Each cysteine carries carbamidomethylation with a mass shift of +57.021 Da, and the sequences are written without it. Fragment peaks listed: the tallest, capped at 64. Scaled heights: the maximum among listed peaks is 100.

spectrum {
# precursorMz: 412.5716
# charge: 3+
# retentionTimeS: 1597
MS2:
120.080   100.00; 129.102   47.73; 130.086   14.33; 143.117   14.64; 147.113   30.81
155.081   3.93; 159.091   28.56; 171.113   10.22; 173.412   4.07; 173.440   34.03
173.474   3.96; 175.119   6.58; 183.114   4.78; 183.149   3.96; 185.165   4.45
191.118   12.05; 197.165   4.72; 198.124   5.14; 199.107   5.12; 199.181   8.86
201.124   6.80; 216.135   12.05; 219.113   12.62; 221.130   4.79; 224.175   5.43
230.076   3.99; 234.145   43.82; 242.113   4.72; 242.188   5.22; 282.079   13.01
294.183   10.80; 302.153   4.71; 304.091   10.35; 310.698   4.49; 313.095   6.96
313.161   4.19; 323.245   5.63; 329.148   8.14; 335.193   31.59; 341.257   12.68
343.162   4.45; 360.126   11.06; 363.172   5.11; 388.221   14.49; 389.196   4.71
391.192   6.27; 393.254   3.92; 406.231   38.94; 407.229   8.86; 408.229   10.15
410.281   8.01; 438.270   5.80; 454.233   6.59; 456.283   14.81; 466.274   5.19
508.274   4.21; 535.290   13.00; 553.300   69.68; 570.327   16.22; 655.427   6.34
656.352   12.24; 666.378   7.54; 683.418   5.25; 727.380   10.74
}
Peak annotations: 147.113 is y1; 234.145 is y2; 335.193 is y3; 406.231 is y4; 553.300 is y5; 666.378 is y6; 242.188 is b2; 341.257 is b3; 456.283 is b4; 570.327 is b5; 683.418 is b6; 129.102 is y1-H2O; 130.086 is y1-NH3; 216.135 is y2-H2O; 388.221 is y4-H2O; 535.290 is y5-H2O; 224.175 is b2-H2O; 323.245 is b3-H2O; 438.270 is b4-H2O; 407.229 is b7-NH3^2; 191.118 is FA-CO internal; 219.113 is FA internal; 230.076 is DN internal; 329.148 is VDN internal; 343.162 is DNI internal; 120.080 is imm. F
Peptide call: KLVDNIFATSK
Match probability: 99%
Close rivals: none found
Modifications: none
Mass error: +0.7 ppm
Matched intensity: 64%
Bond coverage: 9 of 10
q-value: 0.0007
From protein: Aminotransferase (HMPREF0397_0747, D5RC12)
Organism: Fusobacterium nucleatum
Neutral mass: 1234.693 Da
Stretches of unproven order: K1-L2

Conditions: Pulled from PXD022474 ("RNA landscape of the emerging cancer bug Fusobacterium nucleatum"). The sample derives from Fusobacterium nucleatum subsp. nucleatum ATCC 23726. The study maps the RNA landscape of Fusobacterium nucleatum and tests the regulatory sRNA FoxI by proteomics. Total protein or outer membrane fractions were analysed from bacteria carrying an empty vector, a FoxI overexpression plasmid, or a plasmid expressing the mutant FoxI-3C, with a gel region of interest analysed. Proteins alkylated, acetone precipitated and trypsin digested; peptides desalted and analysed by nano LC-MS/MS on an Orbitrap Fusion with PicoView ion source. Experimental condition: strain: ATCC 23726. Proteins were subjected to digestion with trypsin. Measured on Orbitrap Fusion (HCD).